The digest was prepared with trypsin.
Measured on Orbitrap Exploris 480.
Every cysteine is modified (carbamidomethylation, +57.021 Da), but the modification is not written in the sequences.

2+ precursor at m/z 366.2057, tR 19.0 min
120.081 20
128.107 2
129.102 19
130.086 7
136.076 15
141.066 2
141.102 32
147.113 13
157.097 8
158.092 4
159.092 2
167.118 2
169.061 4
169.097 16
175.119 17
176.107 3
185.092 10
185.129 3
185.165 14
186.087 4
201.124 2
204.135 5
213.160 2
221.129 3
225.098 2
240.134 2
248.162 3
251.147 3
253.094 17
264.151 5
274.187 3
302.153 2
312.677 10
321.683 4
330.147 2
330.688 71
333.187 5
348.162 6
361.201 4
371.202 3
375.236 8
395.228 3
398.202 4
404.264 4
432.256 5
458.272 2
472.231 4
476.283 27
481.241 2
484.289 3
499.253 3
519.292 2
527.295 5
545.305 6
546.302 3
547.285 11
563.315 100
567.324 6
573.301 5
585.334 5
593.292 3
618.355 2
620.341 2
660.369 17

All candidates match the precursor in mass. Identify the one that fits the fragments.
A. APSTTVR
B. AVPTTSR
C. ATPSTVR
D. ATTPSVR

A, peptide APSTTVR.

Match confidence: very high, 99%
Peak annotations:
141.102	a(2)
157.097	PS-CO internal
158.092	y(1)-NH3
169.097	b(2)
175.119	y(1)
185.092	PS internal
201.124	TV internal
274.187	y(2)
321.683	y(6)-H2O++
330.688	y(6)++
375.236	y(3)
458.272	y(4)-H2O
476.283	y(4)
545.305	y(5)-H2O
563.315	y(5)
660.369	y(6)